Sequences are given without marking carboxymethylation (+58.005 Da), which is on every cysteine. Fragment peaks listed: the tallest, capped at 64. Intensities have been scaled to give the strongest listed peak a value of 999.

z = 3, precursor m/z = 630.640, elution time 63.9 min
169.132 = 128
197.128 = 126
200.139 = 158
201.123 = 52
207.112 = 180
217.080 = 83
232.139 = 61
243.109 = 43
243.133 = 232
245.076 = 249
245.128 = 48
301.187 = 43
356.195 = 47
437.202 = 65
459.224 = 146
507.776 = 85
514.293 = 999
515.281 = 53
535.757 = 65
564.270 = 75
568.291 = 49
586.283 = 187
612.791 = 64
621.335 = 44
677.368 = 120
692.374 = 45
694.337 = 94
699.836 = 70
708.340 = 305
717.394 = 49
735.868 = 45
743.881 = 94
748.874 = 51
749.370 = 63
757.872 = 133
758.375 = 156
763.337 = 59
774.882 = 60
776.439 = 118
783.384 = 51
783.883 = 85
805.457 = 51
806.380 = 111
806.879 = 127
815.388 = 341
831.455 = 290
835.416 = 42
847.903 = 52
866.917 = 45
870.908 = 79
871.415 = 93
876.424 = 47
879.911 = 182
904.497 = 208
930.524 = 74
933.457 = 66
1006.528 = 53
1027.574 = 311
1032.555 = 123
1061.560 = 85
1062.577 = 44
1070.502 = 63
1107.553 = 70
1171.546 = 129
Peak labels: {"y2-H2O": 243.133, "PFVD internal": 459.224, "b11^2+": 535.757, "b12^2+": 586.283, "y11-NH3^2+": 612.791, "b14-NH3^2+": 699.836, "b14^2+": 708.340, "b15-H2O^2+": 748.874, "b15-NH3^2+": 749.370, "b15^2+": 757.872, "b15^2+ iso1": 758.375, "b8": 763.337, "b16-H2O^2+": 806.380, "b16-NH3^2+": 806.879, "b16^2+": 815.388, "b17-H2O^2+": 870.908, "b17-H2O^2+ iso1": 871.415, "b9": 876.424, "b17^2+": 879.911, "b10": 933.457, "b11": 1070.502, "b12-CH4SO": 1107.553, "b12": 1171.546}
Peptide call: KSM(ox)AASGNLGHTPFVDEL
Probability: 99%
PTMs: oxidation on M3

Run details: The material is from Sus scrofa. Sample conditions: material: vocal fold; treatment: native (not decellularized). Proteins were proteolysed with trypsin. Spectra from Orbitrap Fusion.